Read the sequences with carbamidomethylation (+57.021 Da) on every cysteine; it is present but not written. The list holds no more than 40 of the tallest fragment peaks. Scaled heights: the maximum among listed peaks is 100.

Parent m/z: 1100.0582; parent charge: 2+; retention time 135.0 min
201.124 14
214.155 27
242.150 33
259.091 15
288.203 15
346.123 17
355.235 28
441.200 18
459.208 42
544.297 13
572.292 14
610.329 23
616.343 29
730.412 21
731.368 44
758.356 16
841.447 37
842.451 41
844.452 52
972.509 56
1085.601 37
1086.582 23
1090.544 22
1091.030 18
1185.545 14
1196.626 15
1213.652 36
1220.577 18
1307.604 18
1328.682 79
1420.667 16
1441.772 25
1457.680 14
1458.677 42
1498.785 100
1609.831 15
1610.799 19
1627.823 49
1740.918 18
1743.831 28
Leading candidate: LSEELQ(deam)GLDQLQLDNDVLR
Confidence: almost certain
Modifications: deamidation on Q6 | Molecular formula: C93H155N25O36 | Monoisotopic mass: 2198.1067 Da | Matched intensity: 71% | Cleavages seen: 13 of 18 | Protein match: Upstream stimulatory factor 1 (USF1, P22415) | Residues: 261-279 | Protein's organism: Homo sapiens | Measured neutral mass: 2198.102 Da
Fragment matches: [(201.124, "b(2)"), (214.155, "internal-QL-28"), (242.150, "internal-QL"), (259.091, "internal-EE"), (288.203, "y(2)"), (346.123, "internal-SEE"), (355.235, "internal-LQL"), (441.200, "b(4)-18"), (459.208, "b(4)"), (544.297, "a(5)"), (572.292, "b(5)"), (616.343, "y(5)"), (731.368, "y(6)"), (758.356, "b(7)"), (844.452, "y(7)"), (972.509, "y(8)"), (1085.601, "y(9)"), (1196.626, "y(10)-17"), (1213.652, "y(10)"), (1328.682, "y(11)"), (1441.772, "y(12)"), (1498.785, "y(13)"), (1609.831, "y(14)-18"), (1610.799, "y(14)-17"), (1627.823, "y(14)"), (1740.918, "y(15)")]

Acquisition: The material is from Homo sapiens. Digestion: trypsin. The fragments were produced by HCD.